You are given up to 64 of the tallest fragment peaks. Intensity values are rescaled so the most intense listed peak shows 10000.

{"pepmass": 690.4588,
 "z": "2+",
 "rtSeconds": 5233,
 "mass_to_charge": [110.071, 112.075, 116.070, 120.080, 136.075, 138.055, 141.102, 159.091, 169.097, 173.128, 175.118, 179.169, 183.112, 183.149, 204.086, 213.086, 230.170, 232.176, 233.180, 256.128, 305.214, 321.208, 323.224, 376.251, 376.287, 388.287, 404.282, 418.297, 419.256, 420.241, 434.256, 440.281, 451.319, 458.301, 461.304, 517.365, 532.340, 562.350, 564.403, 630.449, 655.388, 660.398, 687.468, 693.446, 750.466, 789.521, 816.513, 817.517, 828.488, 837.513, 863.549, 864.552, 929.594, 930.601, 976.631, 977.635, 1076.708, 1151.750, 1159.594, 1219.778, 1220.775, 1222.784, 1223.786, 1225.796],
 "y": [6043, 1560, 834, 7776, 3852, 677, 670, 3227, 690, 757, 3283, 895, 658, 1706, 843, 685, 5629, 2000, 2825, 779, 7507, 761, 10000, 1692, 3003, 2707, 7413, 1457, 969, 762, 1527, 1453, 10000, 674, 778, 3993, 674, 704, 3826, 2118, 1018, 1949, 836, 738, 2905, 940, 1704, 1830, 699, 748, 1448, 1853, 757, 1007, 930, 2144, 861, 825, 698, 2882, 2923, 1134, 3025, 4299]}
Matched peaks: cleaved tag 305.214, a1 376.287, b1 404.282, y1 451.319, b2 517.365, y2 564.403, b3 630.449, b4 687.468, y3 693.446, y4 750.466, b5 816.513, y5 863.549, b6 929.594, y6 976.631
Match: [+304.2071]-VLLGELK[+304.2071] - 0.98
Modified residues: a TMTpro tag on the N-terminus and a TMTpro tag on K7
Mass error: -1.0 ppm
Share of listed intensity explained: 32%

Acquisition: Material from Homo sapiens was analysed. Peptides were produced with trypsin as the protease. These are HCD spectra acquired on Orbitrap Exploris 480.